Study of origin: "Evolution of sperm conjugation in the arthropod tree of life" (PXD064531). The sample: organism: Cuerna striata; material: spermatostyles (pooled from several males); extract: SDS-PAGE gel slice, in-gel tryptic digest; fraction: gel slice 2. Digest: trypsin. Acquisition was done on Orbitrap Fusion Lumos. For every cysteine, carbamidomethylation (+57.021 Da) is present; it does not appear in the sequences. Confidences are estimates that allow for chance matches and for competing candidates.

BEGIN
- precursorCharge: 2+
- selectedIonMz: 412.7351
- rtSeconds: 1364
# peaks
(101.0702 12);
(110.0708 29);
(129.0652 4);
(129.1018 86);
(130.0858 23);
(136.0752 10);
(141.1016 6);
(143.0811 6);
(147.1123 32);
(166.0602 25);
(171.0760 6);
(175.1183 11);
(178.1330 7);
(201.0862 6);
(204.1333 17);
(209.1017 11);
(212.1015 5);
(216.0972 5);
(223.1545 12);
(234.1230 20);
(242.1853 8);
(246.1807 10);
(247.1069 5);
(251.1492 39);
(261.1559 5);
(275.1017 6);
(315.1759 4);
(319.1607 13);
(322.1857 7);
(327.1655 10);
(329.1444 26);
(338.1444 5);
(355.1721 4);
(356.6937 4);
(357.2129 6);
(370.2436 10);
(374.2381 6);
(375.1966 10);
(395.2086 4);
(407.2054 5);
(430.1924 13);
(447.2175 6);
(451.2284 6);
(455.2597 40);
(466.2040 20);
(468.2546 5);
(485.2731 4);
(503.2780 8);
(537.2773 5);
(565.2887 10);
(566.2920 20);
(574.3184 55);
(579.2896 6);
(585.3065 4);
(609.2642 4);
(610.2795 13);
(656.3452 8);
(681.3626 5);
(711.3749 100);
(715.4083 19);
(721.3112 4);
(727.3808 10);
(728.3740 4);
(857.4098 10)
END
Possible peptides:
#1 LHAEQVK - 0.99
Theoretical neutral mass: 823.4552 Da
Mass error: +0.5 ppm
Explained intensity: 55%
Bond coverage: 6 of 6
Measured neutral mass: 823.456 Da
Stretches of unproven order: none
Labelled peaks:
* 101.0702 = immonium Q
* 110.0708 = immonium H
* 129.1018 = y1-H2O
* 130.0858 = y1-NH3
* 147.1123 = y1
* 223.1545 = a2
* 246.1807 = y2
* 251.1492 = b2
* 322.1857 = b3
* 329.1444 = int(AEQ)
* 338.1444 = int(HAE)
* 357.2129 = y3-NH3
* 374.2381 = y3
* 451.2284 = b4
* 466.2040 = int(HAEQ)
* 485.2731 = y4-H2O
* 503.2780 = y4
* 574.3184 = y5
* 579.2896 = b5
* 711.3749 = y6